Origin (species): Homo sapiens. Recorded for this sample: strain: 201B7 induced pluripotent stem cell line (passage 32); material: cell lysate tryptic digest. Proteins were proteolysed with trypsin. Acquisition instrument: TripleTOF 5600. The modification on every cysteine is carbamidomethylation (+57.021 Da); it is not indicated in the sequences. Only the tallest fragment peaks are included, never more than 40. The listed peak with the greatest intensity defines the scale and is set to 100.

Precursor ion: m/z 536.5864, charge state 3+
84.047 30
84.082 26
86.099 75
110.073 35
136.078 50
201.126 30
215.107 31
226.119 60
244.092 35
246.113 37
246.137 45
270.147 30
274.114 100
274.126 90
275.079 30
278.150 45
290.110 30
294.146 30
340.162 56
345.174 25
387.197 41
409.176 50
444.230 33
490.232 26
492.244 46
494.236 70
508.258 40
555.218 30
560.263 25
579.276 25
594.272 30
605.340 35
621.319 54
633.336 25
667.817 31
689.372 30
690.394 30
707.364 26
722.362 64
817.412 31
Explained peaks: 294.146 is y(2), 409.176 is y(3), 621.319 is y(5), 722.362 is y(6), 667.817 is y(11) 2+, 274.114 is b(2), 387.197 is b(3), 345.174 is y(3)-CH4SO, 490.232 is y(4)-H2O, 246.113 is y(4)-NH3 2+
Best match: SWLPQNCTLVDM[Oxidation]K (firm)
PTMs: oxidation on M12
Molecular formula: C69H110N18O22S2
Calculated mass: 1606.7483 Da
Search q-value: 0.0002
Observed mass: 1606.737 Da